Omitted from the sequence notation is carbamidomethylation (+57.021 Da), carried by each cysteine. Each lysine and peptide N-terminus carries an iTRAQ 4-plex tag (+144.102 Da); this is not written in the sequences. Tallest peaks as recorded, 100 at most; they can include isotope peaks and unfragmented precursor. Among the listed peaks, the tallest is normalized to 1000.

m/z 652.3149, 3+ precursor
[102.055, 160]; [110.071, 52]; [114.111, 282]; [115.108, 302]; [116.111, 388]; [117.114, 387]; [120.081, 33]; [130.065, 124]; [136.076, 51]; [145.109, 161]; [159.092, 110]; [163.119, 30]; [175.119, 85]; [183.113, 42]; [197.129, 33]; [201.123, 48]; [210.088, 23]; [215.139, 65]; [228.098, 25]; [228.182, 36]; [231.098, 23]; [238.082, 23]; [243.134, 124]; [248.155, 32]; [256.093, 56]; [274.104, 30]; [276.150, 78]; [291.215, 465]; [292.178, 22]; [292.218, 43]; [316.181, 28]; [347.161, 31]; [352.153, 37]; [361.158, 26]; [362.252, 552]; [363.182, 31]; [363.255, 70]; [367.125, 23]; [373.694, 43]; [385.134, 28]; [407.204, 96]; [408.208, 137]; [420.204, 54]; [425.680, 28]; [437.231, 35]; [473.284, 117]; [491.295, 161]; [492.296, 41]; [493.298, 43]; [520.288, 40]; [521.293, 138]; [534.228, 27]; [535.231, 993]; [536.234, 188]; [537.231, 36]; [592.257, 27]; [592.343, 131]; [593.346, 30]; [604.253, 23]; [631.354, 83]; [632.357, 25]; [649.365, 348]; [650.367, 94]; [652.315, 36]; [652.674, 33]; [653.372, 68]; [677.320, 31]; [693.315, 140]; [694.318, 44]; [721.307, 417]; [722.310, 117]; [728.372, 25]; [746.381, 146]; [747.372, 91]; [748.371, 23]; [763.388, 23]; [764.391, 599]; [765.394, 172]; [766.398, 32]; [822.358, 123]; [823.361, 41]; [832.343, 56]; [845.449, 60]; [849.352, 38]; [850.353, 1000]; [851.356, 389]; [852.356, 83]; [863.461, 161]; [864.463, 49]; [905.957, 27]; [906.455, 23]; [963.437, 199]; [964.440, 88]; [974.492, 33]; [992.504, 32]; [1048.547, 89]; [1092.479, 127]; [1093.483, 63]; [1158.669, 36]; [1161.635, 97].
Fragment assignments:
- b6, 850.353
- b4, 535.231
- y6, 764.391
- y2, 362.252
- y1, 291.215
- b5, 721.307
- b6 13C, 851.356
- tag reporter, 116.111
- tag reporter, 117.114
- y5, 649.365
- tag reporter, 115.108
- tag reporter, 114.111
- b7, 963.437
- b4 13C, 536.234
- y6 13C, 765.394
- intact tag, 145.109
- y7, 863.461
- y3, 491.295
- E immonium, 102.055
- y6-H2O, 746.381
- a5, 693.315
- y4, 592.343
- b8, 1092.479
- EL internal, 243.134
- a6, 822.358
- b5 13C, 722.310
- y3-H2O, 473.284
- W immonium, 159.092
- y5 13C, 650.367
- y6-NH3, 747.372
- b7 13C, 964.440
- y5-H2O, 631.354
- b6 13C2, 852.356
- b1, 276.150
- y2 13C, 363.255
- EL-CO internal, 215.139
- b8 13C, 1093.483
- y7-H2O, 845.449
- b6-H2O, 832.343
- N(deam)GT-H2O internal, 256.093
- b3, 420.204
- y7 13C, 864.463
- a5 13C, 694.318
- y1 13C, 292.218
- y6-H2O++, 373.694
- a6 13C, 823.361
- y3 13C, 492.296
- precursor+++, 652.315
- y8-H2O, 974.492
- y8, 992.504
- a1, 248.155
- y6 13C2, 766.398
- b2, 363.182
- y4 13C, 593.346
- N(deam)GT internal, 274.104
- y5-H2O++, 316.181
- y5-H2O 13C, 632.357
- TE internal, 231.098
- y6-NH3 13C, 748.371
Best candidate: MSGDWELEVN(deam)GTEAK - firm
PTMs: deamidation on N10
Elemental formula: C78[13C]6H131N19[15N]2O30S
Theoretical neutral mass: 1953.9233 Da
Intensity explained: 84%
Bond coverage: 14 of 14
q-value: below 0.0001
Protein: Complement component 1 Q subcomponent-binding protein, mitochondrial (C1qbp, O35658)
Protein positions: 102-116
Measured neutral mass: 1953.923 Da

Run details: The sample was obtained from Mus musculus. Sample details: material: sperm; itraq mix: Cmtm4 knockout and wild type. Peptides were generated by digestion with trypsin. Instrument used: Q Exactive.